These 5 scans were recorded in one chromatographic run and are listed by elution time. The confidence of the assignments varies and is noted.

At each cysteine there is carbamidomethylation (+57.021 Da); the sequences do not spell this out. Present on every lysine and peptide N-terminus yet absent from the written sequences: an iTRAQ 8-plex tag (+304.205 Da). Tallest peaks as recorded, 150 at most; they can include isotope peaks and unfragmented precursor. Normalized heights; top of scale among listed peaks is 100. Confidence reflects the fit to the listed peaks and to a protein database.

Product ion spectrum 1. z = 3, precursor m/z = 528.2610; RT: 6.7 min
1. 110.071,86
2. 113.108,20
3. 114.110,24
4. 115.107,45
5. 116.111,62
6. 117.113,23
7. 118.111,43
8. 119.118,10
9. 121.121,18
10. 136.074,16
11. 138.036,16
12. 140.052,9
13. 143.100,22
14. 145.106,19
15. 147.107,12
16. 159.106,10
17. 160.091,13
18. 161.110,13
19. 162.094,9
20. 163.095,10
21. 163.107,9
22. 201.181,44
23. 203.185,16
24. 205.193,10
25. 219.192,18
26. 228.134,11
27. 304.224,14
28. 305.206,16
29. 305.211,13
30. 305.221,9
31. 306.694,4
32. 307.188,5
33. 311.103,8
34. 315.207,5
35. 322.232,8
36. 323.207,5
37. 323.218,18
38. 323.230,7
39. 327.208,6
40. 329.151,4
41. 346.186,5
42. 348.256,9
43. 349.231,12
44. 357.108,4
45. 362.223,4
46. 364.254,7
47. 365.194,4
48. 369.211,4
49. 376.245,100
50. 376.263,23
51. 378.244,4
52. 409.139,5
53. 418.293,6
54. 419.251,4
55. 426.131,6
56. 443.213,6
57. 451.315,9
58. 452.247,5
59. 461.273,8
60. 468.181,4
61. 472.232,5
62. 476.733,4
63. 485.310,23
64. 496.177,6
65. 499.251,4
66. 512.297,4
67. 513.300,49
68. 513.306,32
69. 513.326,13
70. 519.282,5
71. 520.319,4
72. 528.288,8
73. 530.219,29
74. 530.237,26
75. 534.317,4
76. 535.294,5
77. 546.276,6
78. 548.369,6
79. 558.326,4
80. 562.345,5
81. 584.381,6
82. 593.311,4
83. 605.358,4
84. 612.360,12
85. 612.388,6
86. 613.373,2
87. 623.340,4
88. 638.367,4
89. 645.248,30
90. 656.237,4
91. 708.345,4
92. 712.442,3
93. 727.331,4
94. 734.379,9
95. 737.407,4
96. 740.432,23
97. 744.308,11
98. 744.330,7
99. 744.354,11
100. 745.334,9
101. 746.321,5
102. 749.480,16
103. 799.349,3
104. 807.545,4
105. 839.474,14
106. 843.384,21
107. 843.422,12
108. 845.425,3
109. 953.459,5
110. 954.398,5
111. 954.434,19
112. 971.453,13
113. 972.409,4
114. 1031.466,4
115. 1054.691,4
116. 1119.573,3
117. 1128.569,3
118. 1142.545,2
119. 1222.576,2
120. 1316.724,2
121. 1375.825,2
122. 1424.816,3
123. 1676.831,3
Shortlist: no reliable match

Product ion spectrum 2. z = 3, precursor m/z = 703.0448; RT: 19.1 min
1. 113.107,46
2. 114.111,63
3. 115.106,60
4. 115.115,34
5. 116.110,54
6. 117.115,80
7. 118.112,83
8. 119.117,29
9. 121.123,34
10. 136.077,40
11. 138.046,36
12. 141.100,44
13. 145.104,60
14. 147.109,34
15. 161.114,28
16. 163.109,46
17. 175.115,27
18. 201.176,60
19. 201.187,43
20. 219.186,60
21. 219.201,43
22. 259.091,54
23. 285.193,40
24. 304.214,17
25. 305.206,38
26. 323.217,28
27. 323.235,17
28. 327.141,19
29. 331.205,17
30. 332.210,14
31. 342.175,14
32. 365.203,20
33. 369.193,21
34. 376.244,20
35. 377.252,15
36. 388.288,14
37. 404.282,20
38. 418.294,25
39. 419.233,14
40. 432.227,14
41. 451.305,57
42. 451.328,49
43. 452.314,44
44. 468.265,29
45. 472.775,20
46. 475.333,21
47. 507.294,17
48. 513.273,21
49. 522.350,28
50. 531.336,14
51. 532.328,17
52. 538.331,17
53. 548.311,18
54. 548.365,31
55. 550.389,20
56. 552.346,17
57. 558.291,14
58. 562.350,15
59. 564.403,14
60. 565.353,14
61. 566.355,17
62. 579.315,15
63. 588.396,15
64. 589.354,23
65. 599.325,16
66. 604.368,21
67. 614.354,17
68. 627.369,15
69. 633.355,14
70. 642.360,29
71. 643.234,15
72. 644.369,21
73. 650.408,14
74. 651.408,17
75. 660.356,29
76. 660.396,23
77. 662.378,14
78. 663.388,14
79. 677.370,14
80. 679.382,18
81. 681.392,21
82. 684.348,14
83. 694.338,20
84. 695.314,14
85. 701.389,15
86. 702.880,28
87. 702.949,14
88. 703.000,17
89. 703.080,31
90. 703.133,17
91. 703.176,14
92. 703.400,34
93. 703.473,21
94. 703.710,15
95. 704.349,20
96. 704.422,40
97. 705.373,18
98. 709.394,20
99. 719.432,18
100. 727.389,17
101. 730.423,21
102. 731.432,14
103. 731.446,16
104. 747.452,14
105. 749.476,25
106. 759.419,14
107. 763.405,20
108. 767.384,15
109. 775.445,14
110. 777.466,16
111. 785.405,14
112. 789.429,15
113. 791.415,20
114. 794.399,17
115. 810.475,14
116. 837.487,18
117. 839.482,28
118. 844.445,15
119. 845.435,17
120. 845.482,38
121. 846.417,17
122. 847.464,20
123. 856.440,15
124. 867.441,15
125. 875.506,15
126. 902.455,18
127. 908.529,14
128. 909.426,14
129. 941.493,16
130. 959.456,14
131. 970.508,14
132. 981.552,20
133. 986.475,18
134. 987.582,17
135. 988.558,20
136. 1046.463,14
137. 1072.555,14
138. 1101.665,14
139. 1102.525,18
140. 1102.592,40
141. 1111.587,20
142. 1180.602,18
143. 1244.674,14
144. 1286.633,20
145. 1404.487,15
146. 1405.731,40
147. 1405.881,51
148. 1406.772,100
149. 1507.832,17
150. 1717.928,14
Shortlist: no confident match

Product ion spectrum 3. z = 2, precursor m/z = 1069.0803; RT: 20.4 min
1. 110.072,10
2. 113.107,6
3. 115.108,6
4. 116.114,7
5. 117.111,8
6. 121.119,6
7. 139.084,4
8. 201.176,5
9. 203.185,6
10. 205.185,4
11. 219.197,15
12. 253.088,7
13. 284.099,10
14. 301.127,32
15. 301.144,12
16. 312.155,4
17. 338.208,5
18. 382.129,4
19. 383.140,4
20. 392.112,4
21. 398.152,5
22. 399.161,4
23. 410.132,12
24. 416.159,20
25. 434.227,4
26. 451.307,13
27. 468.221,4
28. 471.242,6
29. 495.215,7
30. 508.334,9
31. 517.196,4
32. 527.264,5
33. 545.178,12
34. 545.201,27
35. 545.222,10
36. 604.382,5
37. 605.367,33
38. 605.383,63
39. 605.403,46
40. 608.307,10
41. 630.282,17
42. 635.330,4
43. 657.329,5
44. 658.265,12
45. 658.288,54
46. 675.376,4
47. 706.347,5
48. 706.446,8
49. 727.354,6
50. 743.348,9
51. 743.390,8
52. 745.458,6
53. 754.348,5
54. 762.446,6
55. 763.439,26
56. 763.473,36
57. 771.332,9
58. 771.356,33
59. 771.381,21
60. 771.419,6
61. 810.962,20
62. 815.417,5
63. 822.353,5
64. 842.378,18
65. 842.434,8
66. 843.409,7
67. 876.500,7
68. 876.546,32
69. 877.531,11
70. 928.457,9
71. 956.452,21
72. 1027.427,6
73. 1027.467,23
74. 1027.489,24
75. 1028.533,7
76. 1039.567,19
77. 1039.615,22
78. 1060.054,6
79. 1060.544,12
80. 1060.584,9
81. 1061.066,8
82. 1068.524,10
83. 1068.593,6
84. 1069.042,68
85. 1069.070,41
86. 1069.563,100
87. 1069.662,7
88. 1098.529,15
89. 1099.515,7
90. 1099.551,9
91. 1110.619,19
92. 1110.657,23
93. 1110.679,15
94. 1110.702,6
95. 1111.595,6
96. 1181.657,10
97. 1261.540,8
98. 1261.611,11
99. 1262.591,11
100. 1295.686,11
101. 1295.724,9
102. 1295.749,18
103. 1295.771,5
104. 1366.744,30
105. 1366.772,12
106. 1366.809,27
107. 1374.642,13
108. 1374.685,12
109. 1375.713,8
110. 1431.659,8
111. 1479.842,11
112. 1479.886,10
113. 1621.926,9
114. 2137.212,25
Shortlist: not identified

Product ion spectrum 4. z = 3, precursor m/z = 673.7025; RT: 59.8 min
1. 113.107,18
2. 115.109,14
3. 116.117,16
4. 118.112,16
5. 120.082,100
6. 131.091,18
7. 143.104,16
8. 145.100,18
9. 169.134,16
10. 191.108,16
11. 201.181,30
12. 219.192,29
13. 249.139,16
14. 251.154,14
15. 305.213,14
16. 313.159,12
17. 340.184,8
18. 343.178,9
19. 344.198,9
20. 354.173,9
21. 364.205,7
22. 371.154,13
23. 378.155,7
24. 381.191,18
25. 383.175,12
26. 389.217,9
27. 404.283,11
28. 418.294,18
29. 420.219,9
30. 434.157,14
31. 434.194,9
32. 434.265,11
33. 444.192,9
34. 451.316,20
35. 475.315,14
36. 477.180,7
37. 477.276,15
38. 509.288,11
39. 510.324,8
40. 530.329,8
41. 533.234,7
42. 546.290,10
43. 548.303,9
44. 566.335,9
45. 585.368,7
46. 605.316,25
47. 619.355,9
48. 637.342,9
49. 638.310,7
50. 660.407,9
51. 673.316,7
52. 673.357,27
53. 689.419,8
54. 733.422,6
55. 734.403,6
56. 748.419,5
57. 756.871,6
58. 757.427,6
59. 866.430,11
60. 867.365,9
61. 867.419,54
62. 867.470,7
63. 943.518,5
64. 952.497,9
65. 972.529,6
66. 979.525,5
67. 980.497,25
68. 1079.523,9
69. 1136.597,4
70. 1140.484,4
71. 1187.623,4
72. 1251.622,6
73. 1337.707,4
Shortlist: unidentified

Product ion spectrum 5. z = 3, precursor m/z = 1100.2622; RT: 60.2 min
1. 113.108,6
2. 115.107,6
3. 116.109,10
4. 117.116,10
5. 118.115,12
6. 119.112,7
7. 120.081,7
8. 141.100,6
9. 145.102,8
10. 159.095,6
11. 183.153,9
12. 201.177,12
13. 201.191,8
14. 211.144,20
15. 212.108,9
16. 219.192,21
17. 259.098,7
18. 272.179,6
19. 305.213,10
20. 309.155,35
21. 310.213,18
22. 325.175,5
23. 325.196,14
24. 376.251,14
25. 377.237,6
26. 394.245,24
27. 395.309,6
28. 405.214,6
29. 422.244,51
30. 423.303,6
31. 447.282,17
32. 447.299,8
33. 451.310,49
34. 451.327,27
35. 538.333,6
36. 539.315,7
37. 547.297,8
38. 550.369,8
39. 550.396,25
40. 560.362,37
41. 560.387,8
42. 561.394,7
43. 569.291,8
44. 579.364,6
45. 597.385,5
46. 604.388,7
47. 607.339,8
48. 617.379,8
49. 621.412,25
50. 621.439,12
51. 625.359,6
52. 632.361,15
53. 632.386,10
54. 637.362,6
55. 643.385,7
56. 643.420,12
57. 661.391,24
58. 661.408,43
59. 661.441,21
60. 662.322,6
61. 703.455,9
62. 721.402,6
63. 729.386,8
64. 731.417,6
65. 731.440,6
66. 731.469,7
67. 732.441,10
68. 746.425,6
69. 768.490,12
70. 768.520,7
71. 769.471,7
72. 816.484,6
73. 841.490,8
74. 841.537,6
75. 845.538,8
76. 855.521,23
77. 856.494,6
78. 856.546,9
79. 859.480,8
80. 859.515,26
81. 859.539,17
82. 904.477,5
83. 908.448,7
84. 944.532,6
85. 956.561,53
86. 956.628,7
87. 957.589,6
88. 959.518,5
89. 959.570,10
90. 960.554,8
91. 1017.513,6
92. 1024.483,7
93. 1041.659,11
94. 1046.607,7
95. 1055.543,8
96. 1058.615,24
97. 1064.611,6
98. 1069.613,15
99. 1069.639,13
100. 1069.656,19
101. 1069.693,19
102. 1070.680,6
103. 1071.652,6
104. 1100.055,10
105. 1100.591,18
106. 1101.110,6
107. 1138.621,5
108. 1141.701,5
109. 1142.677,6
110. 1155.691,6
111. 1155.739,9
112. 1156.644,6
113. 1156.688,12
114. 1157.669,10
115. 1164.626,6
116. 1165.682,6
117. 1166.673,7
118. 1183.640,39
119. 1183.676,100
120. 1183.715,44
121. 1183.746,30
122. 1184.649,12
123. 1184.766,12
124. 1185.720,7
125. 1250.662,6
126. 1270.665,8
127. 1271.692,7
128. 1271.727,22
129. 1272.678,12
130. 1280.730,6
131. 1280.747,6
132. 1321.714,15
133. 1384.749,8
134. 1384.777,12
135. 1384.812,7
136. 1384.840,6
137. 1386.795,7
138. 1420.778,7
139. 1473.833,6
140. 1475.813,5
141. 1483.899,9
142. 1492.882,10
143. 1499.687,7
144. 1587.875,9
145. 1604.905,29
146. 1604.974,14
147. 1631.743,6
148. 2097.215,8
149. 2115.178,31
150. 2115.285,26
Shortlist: no confident match

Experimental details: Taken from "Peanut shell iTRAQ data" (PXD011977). Organism: Arachis hypogaea. Experimental condition: run type: fraction series; material: shell; extract: high-pH reversed-phase peptide fraction; itraq channels: mixed treatment conditions. Protease for the digest: trypsin. Recorded on TripleTOF 5600.